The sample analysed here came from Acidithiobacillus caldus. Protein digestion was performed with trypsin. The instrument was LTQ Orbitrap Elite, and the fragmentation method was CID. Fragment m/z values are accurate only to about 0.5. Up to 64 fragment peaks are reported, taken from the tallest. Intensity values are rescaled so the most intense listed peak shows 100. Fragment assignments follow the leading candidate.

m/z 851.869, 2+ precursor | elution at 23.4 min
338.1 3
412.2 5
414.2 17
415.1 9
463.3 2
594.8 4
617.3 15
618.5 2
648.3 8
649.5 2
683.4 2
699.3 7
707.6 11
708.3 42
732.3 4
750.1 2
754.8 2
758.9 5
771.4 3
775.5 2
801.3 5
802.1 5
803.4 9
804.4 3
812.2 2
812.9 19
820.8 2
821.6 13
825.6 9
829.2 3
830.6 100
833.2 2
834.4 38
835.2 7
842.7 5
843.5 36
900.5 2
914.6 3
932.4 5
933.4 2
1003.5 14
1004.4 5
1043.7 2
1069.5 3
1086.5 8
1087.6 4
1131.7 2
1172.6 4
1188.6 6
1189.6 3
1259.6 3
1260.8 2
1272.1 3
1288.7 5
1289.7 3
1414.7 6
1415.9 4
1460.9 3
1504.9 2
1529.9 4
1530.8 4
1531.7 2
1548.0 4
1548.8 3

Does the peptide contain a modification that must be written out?
Yes, the following: carbamylation on the N-terminus.

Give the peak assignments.
y(6) = 617.3 | y(7) +D = 732.3 | y(8) +A = 803.4 | y(9) +E = 932.4 | y(10) +A = 1003.5 | y(12) +GK = 1188.6 | y(12)²⁺ = 594.8 | y(14) +PE = 1414.7 | y(14)²⁺ = 708.3 | b(8) = 771.4 | b(9) +E = 900.5 | b(11) +AD = 1086.5 | b(13) +SD = 1288.7 | b(7)-NH3 = 683.4 | b(11)-NH3 = 1069.5 | b(16)-NH3 = 1530.8 | y(8) 13C = 804.4 | y(9) 13C = 933.4 | y(10) 13C = 1004.4 | b(11) 13C = 1087.6 | y(12) 13C = 1189.6 | b(13) 13C = 1289.7 | y(14) 13C = 1415.9 | b(16)-NH3 13C = 1531.7

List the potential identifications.
- [Carbamyl]-GSTPEGKAEADSDTASH [85%]

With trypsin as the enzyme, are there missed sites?
1; cleavage was missed after K7.